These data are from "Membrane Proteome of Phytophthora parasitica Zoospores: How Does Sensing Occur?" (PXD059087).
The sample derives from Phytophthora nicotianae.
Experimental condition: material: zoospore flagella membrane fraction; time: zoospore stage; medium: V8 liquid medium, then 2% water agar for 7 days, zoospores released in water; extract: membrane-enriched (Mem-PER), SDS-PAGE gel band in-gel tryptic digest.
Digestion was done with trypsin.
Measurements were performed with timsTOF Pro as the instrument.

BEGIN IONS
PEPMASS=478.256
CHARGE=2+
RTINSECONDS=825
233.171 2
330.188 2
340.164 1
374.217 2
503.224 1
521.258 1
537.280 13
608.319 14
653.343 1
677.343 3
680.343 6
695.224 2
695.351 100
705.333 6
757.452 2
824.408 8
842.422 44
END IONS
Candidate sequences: {"IFSAYAQR": "99%"}
Mods: none
Calculated monoisotopic mass: 954.4923 Da
Matched intensity: 89%
Fragment matches: y_3 = 374.217; y_4 = 537.280; y_5 = 608.319; y_6-18 = 677.343; y_6 = 695.351; y_7-18 = 824.408; y_7 = 842.422